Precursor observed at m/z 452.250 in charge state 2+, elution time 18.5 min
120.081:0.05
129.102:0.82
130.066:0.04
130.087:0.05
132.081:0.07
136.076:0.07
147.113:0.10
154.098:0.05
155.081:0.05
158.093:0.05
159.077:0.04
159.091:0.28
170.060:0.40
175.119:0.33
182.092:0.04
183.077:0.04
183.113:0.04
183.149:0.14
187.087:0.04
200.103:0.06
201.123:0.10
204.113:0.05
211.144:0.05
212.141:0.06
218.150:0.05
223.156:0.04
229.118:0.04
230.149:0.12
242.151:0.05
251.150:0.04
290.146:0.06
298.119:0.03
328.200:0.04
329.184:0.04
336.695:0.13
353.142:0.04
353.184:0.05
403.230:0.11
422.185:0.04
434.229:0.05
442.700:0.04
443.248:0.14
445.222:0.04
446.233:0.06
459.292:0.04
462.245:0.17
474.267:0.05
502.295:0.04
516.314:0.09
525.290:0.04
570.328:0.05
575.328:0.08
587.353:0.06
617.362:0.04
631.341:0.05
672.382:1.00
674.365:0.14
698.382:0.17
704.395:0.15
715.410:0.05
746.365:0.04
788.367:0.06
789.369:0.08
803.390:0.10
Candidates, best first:
1) QASTLIDR: 99%
Modifications: none
Formula: C37H66N12O14
Matched intensity: 17%
Peak assignments: 158.093 = y1-NH3+, 175.119 = y1+, 182.092 = b2-H2O+, 183.077 = b2-NH3+, 200.103 = b2+, 290.146 = y2+, 403.230 = y3+, 443.248 = p-H2O++, 516.314 = y4+, 617.362 = y5+, 704.395 = y6+

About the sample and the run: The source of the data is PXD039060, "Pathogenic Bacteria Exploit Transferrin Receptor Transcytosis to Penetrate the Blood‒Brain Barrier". The sample was sourced from Homo sapiens. The sample: strain: HBMEC (human brain microvascular endothelial cells). The peptides result from digestion with trypsin. Instrument used: Q Exactive HF. Fragmentation used: HCD.